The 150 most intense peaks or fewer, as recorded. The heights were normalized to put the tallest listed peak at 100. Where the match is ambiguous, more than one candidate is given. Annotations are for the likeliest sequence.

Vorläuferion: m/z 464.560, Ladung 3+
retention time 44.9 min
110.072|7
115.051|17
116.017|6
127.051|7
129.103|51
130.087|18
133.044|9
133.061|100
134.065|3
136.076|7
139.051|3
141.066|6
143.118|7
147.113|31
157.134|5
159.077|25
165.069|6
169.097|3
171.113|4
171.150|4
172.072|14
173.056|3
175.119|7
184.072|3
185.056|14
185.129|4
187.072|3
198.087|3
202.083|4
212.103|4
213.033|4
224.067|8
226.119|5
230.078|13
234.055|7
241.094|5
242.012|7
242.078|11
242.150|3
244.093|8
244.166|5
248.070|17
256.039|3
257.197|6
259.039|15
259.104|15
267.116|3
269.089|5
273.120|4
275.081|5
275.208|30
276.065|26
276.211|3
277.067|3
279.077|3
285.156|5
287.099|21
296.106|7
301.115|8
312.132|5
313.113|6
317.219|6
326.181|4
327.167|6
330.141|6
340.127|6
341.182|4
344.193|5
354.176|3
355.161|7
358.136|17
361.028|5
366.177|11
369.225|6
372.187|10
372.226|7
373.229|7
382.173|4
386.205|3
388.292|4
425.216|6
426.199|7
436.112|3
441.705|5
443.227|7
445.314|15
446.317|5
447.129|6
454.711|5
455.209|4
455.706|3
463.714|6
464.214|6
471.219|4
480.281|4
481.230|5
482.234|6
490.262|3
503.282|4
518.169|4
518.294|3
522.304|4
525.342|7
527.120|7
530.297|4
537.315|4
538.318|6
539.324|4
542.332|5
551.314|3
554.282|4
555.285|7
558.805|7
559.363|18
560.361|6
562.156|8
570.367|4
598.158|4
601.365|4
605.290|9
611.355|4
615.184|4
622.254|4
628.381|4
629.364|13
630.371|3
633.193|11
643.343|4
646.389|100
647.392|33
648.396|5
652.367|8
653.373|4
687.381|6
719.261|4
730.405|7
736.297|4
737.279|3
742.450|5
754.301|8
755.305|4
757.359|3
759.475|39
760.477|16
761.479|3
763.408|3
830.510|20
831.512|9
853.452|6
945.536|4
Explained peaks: 646.389 y6; 129.103 y1-H2O; 759.475 y7; 647.392 y6 M+1; 147.113 y1; 275.208 y2; 276.065 b2; 287.099 int GGGD; 830.510 y8; 130.087 y1-NH3; 248.070 a2; 760.477 y7 M+1; 445.314 y4; 259.104 int SNG; 172.072 int GGG; 629.364 y6-NH3; 230.078 int GGD; 633.193 b7; 372.187 int LSNG; 133.044 imm. C(cam); 831.512 y8 M+1; 301.115 int GGDA; 562.156 b6; 244.093 int GDA; 558.805 y12^2+; 447.129 b5; 257.197 y2-H2O; 648.396 y6 M+2; 285.156 int NGI; 542.332 y5-NH3; 275.081 int C(+57.02)GG; 241.094 int SNG-H2O; 742.450 y7-NH3; 446.317 y4 M+1; 615.184 b7-H2O; 628.381 y6-H2O; 945.536 y9; 530.297 y11^2+; 388.292 y3; 276.211 y2 M+1; 386.205 int ALSN; 277.067 b2 M+1; 761.479 y7 M+2; 630.371 y6-NH3 M+1
Proposed sequence: DC(+57.02)GGGDALSNGIKK
Match confidence: 99%
Modified residues: carbamidomethylation on C2
Formula: C55H94N18O22S
Share of listed intensity explained: 47%

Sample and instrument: Organism(s): Homo sapiens. Sample details: strain: HEK293T; material: cells; method: Q Exactive, data-dependent MS/MS. Proteolysis: trypsin. Fragmented using HCD.